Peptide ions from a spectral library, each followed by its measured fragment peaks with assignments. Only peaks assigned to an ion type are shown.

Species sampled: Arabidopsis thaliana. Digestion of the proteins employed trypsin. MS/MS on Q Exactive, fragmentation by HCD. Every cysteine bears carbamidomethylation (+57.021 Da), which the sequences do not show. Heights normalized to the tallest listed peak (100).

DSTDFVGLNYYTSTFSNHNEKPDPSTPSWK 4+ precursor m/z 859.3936
285.156 15% int GLN
286.103 27% b3-H2O
401.129 22% b4-H2O
419.140 33% b4
420.224 11% y3
517.277 15% y4
538.214 14% a5
548.202 13% b5-H2O
566.211 33% b5
647.268 10% b6-H2O
665.277 20% b6
775.026 10% y20³⁺
802.411 47% y7
829.379 9% y21³⁺
862.404 16% y15²⁺
867.395 27% y22³⁺
905.088 11% y23³⁺
905.421 28% y23³⁺ 13C
924.097 100% y24³⁺
935.939 11% y16²⁺
957.118 31% y25³⁺
957.453 72% y25³⁺ 13C
986.462 13% y17²⁺
1006.142 14% y26³⁺
1006.477 29% y26³⁺ 13C
1014.490 19% y9
1029.980 28% y18²⁺
1080.503 55% y19²⁺
1162.038 51% y20²⁺
1243.564 16% y21²⁺
1300.593 15% y22²⁺
Match probability: 0.99